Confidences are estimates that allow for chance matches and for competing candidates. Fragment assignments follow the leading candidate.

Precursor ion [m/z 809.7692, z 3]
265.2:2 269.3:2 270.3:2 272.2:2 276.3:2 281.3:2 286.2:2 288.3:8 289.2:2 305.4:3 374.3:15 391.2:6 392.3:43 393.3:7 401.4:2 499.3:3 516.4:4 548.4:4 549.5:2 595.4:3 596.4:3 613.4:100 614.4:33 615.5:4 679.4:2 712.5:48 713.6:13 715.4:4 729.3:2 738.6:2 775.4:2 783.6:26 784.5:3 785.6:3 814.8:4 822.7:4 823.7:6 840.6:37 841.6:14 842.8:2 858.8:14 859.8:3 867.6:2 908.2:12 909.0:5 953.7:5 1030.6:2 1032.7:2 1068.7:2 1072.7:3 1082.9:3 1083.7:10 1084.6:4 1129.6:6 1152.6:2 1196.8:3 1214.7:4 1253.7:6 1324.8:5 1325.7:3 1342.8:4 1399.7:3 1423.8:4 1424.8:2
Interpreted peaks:
- y(2), 288.3
- b(1), 392.3
- b(1) iso1, 393.3
- y(3), 401.4
- y(4), 516.4
- y(5)-H2O, 595.4
- y(5), 613.4
- y(5) iso1, 614.4
- y(6), 712.5
- y(6) iso1, 713.6
- b(4), 715.4
- y(7), 783.6
- y(7) iso1, 784.5
- b(12)-H2O^2+, 785.6
- y(8), 840.6
- y(8) iso1, 841.6
- b(14)^2+, 858.8
- b(15)^2+, 908.2
- y(9), 953.7
- b(7), 1030.6
- y(10), 1068.7
- b(8), 1129.6
Rank 1: (+304.21)-SPPEVSEVETDLGAVPDLLR (99%)
Mods: an iTRAQ 8-plex tag on the N-terminus
Intensity explained: 73%
Observed mass: 2426.286 Da
Order not shown by the fragments: P2-E4, V5-E7, E9-T10, L19-R20

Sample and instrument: The analysed material came from Rattus rattus. Recorded for this sample: material: INS-1E insulinoma cells; strain: INS-1E. The protease here was trypsin. Instrument = LTQ Orbitrap Velos; fragmentation = CID. Low-resolution MS/MS; allow 0.5 m/z on fragment masses.